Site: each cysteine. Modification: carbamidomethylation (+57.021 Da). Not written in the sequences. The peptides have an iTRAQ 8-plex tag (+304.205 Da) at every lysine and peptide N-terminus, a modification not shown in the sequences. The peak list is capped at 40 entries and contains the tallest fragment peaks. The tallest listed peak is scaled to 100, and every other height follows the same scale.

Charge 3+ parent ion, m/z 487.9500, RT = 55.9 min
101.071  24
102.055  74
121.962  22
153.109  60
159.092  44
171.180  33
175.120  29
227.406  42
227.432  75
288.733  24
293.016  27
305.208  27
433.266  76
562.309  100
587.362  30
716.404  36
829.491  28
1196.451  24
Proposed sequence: QEALEWLIR
Confidence: 99%
Modified residues: only the fixed ones
Theoretical neutral mass: 1460.8294 Da
Error: -0.9 ppm
Share of listed intensity explained: 57%
Bonds covered: 6 of 8
Neutral mass: 1460.828 Da
Stretches of unproven order: W6-I8
Assignments: 175.120 y1+ | 587.362 y4+ | 716.404 y5+ | 829.491 y6+ | 433.266 b1+ | 562.309 b2+ | 101.071 Q immonium | 102.055 E immonium | 159.092 W immonium

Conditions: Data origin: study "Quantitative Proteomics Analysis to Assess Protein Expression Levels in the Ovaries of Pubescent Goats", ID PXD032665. Sample: Capra hircus. Conditions of this sample: strain: Anhui white goat; material: ovary; itraq mix: prepubertal and pubertal ovaries. Protease for the digest: trypsin. Recorded on Q Exactive HF.